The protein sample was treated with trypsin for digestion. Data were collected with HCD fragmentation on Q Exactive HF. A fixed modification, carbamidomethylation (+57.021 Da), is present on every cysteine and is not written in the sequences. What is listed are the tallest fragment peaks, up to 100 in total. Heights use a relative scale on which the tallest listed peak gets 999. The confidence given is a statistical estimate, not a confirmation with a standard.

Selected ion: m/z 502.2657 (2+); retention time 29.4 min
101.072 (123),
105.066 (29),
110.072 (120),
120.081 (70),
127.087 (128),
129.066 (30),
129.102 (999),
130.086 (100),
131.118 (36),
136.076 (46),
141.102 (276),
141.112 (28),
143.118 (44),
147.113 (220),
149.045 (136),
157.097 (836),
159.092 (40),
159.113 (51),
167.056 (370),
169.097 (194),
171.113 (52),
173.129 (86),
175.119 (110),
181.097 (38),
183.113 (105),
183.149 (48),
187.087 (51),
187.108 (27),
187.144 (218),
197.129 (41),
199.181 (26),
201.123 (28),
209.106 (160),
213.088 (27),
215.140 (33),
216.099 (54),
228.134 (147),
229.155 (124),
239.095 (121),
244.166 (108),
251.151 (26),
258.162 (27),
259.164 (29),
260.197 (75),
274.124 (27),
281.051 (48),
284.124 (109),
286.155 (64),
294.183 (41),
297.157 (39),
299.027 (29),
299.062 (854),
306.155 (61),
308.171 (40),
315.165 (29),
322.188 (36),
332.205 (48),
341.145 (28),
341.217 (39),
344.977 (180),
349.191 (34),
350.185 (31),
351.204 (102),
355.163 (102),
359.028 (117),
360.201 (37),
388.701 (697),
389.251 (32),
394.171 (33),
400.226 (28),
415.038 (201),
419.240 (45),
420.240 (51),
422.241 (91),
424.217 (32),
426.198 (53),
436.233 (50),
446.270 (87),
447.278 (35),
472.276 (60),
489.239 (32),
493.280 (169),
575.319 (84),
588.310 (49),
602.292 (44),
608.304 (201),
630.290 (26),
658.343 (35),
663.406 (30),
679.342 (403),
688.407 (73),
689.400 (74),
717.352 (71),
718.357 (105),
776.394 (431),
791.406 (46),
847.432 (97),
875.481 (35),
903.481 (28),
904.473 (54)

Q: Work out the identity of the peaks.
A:
mz,ion
147.113,y1
294.183,y2
351.204,y3
422.241,y4
493.280,y5
608.304,y6
679.342,y7
776.394,y8
388.701,y8^2+
847.432,y9
424.217,y9^2+
157.097,b2
228.134,b3
130.086,y1-NH3
129.102,a2
101.072,internal AG-CO
129.066,internal AG
141.102,internal AP-CO
143.118,internal VA-CO
169.097,internal AP
171.113,internal VA
284.124,internal PAD
355.163,internal APAD
426.198,internal PADAA
120.081,immonium F

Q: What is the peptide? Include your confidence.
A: GVAPADAAGFK
Chance of being right: 99%
Lower-ranked matches: none
Likely co-fragmented peptide: VSQLEGLTR, 2+, precursor 501.78. Ions: y1 175.119, b2 187.108, b3 315.165, y3 389.251, y4 446.270, y5 575.319